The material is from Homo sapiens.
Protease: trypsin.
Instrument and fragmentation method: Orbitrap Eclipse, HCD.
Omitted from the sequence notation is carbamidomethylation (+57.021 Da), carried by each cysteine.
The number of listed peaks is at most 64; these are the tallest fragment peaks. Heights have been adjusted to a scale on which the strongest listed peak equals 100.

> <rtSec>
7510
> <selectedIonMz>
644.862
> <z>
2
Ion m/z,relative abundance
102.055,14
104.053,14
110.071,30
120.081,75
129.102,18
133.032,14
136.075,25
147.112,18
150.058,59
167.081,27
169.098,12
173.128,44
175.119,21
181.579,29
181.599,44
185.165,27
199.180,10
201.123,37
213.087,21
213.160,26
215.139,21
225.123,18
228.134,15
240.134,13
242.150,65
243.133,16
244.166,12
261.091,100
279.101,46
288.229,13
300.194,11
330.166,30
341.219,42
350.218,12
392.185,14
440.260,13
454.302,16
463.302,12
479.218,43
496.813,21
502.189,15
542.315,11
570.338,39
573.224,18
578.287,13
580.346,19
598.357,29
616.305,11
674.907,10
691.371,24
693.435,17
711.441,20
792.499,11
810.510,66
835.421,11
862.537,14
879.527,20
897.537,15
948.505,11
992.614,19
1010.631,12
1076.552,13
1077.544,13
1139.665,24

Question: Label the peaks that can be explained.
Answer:
m/z 150.06: y1 +M
m/z 279.10: y2 +E
m/z 392.19: y3 +L
m/z 479.22: y4 +S
m/z 578.29: y5 +V
m/z 691.37: y6 +L
m/z 835.42: y8 +GS
m/z 948.51: y9 +L
m/z 242.15: b2 +IQ
m/z 341.22: b3 +V
m/z 454.30: b4 +L
m/z 598.36: b6 +GS
m/z 711.44: b7 +L
m/z 810.51: b8 +V
m/z 897.54: b9 +S
m/z 1010.63: b10 +L
m/z 1139.67: b11 +E
m/z 261.09: y2-H2O
m/z 225.12: b2-NH3
m/z 580.35: b6-H2O
m/z 693.44: b7-H2O
m/z 792.50: b8-H2O
m/z 879.53: b9-H2O
m/z 992.61: b10-H2O
m/z 173.13: internal SL-CO
m/z 185.17: internal VL-CO
m/z 201.12: internal SL
m/z 213.16: internal VL
m/z 215.14: internal LE-CO
m/z 228.13: internal QV
m/z 243.13: internal LE
m/z 300.19: internal SLV
m/z 330.17: internal SLE
m/z 102.06: E immonium
m/z 104.05: M immonium

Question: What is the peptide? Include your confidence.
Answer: IQVLGSLVSLEM
Estimated probability: 99%
Competing matches: n/a

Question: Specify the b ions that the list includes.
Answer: b2, b3, b4, b6, b7, b8, b9, b10 and b11.